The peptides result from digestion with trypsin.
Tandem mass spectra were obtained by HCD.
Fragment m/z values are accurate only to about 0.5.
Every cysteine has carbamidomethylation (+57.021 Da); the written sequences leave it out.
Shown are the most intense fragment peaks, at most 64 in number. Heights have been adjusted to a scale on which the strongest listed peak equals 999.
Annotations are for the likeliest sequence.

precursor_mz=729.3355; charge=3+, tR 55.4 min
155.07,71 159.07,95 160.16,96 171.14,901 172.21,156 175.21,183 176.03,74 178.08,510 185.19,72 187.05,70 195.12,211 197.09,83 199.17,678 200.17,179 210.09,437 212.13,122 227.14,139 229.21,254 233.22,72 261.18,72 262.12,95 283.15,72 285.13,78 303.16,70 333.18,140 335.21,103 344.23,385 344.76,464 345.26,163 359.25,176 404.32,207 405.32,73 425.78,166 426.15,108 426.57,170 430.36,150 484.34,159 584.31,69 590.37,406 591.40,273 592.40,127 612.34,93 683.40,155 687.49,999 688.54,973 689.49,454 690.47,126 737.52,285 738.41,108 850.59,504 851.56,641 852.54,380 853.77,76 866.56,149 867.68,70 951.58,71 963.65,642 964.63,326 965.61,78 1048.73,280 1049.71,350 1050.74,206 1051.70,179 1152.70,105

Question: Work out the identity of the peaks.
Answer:
159.07: b2
175.21: y1
359.25: y3
426.57: b10 2+
430.36: y4
584.31: a7
590.37: y5
612.34: b7 or b14 2+
683.40: b8
737.52: y6
738.41: y6 iso1
851.56: b10
852.54: b10 iso1
866.56: y7
867.68: y7 iso1
963.65: y8
964.63: y8 iso1
1152.70: b13

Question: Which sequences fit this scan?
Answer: SATAGSHAPAADDAPEFCAALR 0.99

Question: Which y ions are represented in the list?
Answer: y1, y3, y4, y5, y6, y7 and y8.